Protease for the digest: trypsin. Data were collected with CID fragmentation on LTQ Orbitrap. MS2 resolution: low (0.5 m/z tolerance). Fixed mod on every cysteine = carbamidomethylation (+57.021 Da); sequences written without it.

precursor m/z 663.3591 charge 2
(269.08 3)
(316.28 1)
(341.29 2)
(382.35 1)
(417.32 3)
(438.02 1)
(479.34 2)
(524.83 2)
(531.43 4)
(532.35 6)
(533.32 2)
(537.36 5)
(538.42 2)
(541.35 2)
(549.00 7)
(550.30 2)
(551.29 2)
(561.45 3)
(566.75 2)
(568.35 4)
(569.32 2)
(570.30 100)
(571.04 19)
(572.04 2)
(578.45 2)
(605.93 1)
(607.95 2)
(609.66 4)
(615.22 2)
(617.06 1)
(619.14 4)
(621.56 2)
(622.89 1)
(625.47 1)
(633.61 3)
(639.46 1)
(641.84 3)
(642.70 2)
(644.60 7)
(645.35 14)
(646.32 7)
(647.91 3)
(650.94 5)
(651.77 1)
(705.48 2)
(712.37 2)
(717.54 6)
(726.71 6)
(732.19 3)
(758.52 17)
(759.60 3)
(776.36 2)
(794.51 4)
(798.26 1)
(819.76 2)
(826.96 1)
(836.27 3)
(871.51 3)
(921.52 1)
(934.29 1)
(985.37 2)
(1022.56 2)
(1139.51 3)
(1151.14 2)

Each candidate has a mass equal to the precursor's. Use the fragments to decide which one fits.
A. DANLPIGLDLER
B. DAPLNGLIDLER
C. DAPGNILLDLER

(C)

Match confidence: near certain
Interpreted peaks: y_3 417.32 | y_4 532.35 | y_5 645.35 | y_6 758.52 | y_7 871.51 | y_10^2 570.30 | b_6 568.35 | b_8 794.51 | b_10 1022.56 | b_6-H2O 550.30 | b_6-NH3 551.29 | y_4+i 533.32 | y_5+i 646.32 | y_6+i 759.60